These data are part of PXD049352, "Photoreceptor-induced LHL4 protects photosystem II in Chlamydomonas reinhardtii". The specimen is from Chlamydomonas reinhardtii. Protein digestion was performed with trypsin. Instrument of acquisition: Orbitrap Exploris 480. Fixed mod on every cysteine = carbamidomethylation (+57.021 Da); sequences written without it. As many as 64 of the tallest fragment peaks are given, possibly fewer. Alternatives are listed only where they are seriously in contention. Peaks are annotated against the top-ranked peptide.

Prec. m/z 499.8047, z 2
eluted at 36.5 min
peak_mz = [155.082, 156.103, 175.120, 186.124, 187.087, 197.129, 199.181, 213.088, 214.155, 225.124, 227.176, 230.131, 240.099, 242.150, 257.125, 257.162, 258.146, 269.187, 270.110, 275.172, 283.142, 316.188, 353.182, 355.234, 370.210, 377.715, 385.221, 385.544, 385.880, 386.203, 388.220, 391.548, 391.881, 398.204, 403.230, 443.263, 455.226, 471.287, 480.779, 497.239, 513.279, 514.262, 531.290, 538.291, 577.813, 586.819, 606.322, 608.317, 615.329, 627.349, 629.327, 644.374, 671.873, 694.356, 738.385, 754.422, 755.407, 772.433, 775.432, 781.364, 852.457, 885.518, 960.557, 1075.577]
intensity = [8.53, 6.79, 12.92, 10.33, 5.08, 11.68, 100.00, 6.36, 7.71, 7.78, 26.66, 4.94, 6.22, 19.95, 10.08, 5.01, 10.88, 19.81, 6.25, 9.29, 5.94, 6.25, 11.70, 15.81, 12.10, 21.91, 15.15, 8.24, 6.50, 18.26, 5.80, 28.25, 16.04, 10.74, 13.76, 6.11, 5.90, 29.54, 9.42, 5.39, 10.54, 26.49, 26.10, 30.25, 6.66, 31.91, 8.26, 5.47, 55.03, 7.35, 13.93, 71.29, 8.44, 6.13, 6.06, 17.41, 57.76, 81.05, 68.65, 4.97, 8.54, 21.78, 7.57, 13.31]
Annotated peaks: 175.120 -> y1 | 644.374 -> y6 | 772.433 -> y7 | 885.518 -> y8 | 443.263 -> y8^2 | 227.176 -> b2 | 355.234 -> b3 | 627.349 -> y6-NH3 | 754.422 -> y7-H2O | 755.407 -> y7-NH3 | 377.715 -> y7-H2O^2 | 199.181 -> a2 | 242.150 -> internal AVA
Call: LLQDLAVAR - 60%